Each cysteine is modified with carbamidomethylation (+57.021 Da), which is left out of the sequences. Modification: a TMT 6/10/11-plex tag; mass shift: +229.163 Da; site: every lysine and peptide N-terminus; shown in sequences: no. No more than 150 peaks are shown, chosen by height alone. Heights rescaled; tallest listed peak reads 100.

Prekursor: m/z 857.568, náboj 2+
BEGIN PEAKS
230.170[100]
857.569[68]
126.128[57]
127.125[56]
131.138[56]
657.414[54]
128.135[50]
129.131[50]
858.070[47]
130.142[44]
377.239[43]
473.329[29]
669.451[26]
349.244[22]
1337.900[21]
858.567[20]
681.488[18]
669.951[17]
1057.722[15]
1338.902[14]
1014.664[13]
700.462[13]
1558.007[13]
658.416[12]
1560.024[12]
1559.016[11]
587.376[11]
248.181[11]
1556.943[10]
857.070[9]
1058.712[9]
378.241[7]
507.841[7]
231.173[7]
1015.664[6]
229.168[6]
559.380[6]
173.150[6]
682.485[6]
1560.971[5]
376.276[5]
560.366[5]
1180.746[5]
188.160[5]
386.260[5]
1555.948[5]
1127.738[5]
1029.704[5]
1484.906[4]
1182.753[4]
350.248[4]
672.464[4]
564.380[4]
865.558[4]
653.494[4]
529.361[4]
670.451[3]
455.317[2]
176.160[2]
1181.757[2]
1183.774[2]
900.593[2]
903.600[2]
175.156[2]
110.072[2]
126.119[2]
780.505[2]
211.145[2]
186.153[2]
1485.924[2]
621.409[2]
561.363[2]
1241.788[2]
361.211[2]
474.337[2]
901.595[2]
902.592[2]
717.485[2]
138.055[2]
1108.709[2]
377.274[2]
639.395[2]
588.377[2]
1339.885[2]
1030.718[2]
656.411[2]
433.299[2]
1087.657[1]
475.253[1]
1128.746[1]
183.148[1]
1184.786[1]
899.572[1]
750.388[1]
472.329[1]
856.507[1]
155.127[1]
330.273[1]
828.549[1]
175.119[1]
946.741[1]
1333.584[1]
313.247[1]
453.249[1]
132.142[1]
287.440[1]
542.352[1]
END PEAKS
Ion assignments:
| m/z | ion |
|---|---|
| 126.119 | reporter |
| 126.128 | reporter |
| 127.125 | reporter |
| 128.135 | reporter |
| 129.131 | reporter |
| 130.142 | reporter |
| 131.138 | reporter |
| 132.142 | reporter M+1 |
| 183.148 | internal-PL-CO |
| 211.145 | internal-PL |
| 230.170 | whole tag |
| 231.173 | whole tag M+1 |
| 349.244 | a1 |
| 350.248 | a1 M+1 |
| 376.276 | y1 |
| 377.239 | b1 |
| 378.241 | b1 M+1 |
| 455.317 | y2-H2O |
| 473.329 | y2 |
| 474.337 | y2 M+1 |
| 507.841 | y5^2 |
| 529.361 | b5^2 |
| 542.352 | y3-H2O |
| 559.380 | a3 |
| 560.366 | y3 |
| 564.380 | y6^2 |
| 587.376 | b3 |
| 588.377 | b3 M+1 |
| 621.409 | b7^2 |
| 639.395 | y4-H2O |
| 657.414 | y4 |
| 658.416 | y4 M+1 |
| 669.451 | y8^2 |
| 669.951 | y8^2 M+1 |
| 670.451 | y8^2 M+2 |
| 672.464 | a4 |
| 681.488 | internal-PLLK |
| 700.462 | b4 |
| 857.569 | parent^2 |
| 858.070 | parent^2 M+1 |
| 858.567 | parent^2 M+2 |
| 1014.664 | y5 |
| 1015.664 | y5 M+1 |
| 1057.722 | b5 |
| 1127.738 | y6 |
| 1128.746 | y6 M+1 |
| 1241.788 | b7 |
| 1337.900 | y8 |
| 1338.902 | y8 M+1 |
Candidate: FPLLKPSPK [99%]
PTMs: only the fixed ones; Formula: C75[13C]12H143N14[15N]3O17; Monoisotopic mass: 1713.1161 Da; Protein: Isoleucine--tRNA ligase, mitochondrial (IARS2, Q9NSE4); Precursor neutral mass: 1713.121 Da; Order not fixed by the main ion series: P2-L3

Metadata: Biological source: Homo sapiens. Conditions of this sample: run type: fraction series; material: synovial tissue; mixed groups: rheumatoid arthritis pools and osteoarthritis pools; extract: high pH reversed-phase peptide fraction. The proteins were cleaved with trypsin. The instrument in this experiment was Q Exactive; ions were fragmented by HCD.